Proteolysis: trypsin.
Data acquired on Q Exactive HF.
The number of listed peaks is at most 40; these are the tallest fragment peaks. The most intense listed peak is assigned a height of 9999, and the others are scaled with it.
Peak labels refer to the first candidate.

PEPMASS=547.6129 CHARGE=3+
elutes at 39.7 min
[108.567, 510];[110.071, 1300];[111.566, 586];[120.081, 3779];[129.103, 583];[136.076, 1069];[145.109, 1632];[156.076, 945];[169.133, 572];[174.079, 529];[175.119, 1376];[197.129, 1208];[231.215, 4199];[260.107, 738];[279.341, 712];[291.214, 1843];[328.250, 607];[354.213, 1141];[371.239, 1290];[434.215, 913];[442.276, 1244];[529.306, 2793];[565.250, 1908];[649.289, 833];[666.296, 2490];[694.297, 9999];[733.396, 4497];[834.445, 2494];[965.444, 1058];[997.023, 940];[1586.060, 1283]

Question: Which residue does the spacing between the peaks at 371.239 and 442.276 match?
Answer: gap=71.037; residue=alanine (A); residue mass=71.037

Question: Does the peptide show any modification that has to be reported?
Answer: No, none to report.

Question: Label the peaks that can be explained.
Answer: 120.081 = immonium F, 136.076 = immonium Y, 169.133 = internal PV-CO, 175.119 = y1, 197.129 = internal PV, 354.213 = y3-NH3, 371.239 = y3, 434.215 = b4, 442.276 = y4, 529.306 = y5, 565.250 = b5, 666.296 = a6, 694.297 = b6, 733.396 = y7, 834.445 = y8, 965.444 = b9

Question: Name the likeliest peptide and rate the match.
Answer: RGGYMEITGFSAPVR
ID confidence: 0.99